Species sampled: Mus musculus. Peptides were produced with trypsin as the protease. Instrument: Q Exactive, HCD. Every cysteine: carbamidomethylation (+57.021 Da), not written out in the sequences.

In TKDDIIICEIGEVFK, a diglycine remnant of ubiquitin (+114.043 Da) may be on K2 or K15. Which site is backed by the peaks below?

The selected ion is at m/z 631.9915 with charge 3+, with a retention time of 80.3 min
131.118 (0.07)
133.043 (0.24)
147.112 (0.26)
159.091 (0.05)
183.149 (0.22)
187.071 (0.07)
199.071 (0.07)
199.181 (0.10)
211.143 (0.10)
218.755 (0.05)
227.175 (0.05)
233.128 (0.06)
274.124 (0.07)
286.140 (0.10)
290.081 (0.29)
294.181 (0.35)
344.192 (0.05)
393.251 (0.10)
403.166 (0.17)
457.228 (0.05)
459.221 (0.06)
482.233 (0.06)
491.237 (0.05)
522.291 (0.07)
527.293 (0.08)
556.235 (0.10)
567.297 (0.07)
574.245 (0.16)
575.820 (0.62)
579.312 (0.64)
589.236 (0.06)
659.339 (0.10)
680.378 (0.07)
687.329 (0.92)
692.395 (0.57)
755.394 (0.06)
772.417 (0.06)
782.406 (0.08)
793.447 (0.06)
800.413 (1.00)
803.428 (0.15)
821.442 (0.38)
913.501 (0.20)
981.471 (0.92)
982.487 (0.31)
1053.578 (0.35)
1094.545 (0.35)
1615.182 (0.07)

The assignment to K2 agrees with b5+ at 687.329, b6+ at 800.413 and y8+ at 981.471, while the assignment to K15 does not. Answer: K2 (TK(+114.04)DDIIICEIGEVFK).

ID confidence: 99%
Fragment annotation: Imm-C(cam) 133.043, y1+ 147.112, int(GE) 187.071, int(II-CO) 199.181, int(II) 227.175, int(GEV) 286.140, int(CE) 290.081, y2+ 294.181, b2+ 344.192, y3+ 393.251, int(ICE) 403.166, int(DDII) 457.228, b3+ 459.221, y8-H2O++ 482.233, y8++ 491.237, y4+ 522.291, b4-H2O+ 556.235, b4+ 574.245, y5+ 579.312, b5+ 687.329, y6+ 692.395, a6+ 772.417, b6-H2O+ 782.406, b6+ 800.413, y7-H2O+ 803.428, y7+ 821.442, b7+ 913.501, y8+ 981.471, y9+ 1094.545